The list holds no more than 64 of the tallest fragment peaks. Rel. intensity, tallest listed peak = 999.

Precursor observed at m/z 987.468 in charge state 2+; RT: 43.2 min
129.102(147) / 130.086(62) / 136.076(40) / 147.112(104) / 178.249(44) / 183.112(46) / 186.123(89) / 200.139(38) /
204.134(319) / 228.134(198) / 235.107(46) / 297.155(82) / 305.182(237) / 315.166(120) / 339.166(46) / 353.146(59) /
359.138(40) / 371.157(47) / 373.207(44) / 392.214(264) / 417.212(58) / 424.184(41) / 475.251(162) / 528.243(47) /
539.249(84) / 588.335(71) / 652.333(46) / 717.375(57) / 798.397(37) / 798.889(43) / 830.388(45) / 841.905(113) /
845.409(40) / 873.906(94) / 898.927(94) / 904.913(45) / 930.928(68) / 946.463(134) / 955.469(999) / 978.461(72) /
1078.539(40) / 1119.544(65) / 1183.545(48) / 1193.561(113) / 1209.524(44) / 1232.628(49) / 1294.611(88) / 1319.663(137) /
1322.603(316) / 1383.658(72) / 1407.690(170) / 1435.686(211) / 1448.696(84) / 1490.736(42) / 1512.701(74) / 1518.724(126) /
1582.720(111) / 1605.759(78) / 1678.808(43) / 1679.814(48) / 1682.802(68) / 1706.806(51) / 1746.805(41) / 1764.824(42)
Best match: LNSFETLM[Oxidation]RDEIM[Oxidation]GTGK
Estimated probability: 0.99
Chemical formula: C82H136N22O30S2; Monoisotopic mass: 1972.9234 Da; Share of listed intensity explained: 53%; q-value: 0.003; Residues whose order the peaks leave open: T6-G14
Interpreted peaks:
parent-CH4SO^2: 955.469
y2: 204.134
y3: 305.182
b2: 228.134
y1-H2O: 129.102
y12-CH4SO: 1319.663
b3: 315.166
y15-CH4SO^2: 841.905
y1: 147.112
y15^2: 873.906
y16-CH4SO^2: 898.927
y2-H2O: 186.123
y13-CH4SO: 1448.696
b3-H2O: 297.155
b14-CH4SO: 1605.759
y13: 1512.701
parent-H2O^2: 978.461
y12: 1383.658
y16^2: 930.928
y15-CH4SO: 1682.802
y1-NH3: 130.086
b15-CH4SO: 1706.806
y14^2: 830.388
y15: 1746.805
a2: 200.139

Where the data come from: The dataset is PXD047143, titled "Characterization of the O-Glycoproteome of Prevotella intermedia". The sample was taken from Prevotella intermedia ATCC 25611 = DSM 20706. The protease used was trypsin. MS/MS acquired on Orbitrap Fusion Lumos.